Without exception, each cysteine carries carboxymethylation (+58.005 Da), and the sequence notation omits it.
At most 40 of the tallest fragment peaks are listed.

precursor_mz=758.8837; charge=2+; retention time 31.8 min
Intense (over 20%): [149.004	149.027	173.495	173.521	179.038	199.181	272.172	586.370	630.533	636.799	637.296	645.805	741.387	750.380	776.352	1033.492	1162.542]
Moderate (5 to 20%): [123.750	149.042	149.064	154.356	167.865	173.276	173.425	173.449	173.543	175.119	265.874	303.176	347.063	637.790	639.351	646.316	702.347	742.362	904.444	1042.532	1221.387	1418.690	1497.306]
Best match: LIQEEKENTEQR (99%)
Modifications: none | Elemental formula: C62H105N19O25 | Monoisotopic mass: 1515.7529 Da | Error: -0.0 ppm | Intensity explained: 39% | Cleavages seen: 8 of 11 | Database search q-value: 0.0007 | Taxon: Homo sapiens | Measured neutral mass: 1515.753 Da | Order not fixed by the main ion series: E7-E10
Peak annotations: 175.119 -> y1, 303.176 -> y2, 776.352 -> y6, 904.444 -> y7, 1033.492 -> y8, 1162.542 -> y9, 645.805 -> y10++, 702.347 -> y11++, 636.799 -> y10-H2O++, 637.296 -> y10-NH3++, 199.181 -> a2, 750.380 -> prec-NH3++

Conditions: The sample was obtained from Homo sapiens. Conditions of this sample: material: immortalized podocytes, streptavidin pulldown; treatment: BioID bait Rac1; genotype: nucleotide-free mutant. Cleaved with trypsin. MS/MS acquired on Orbitrap Fusion.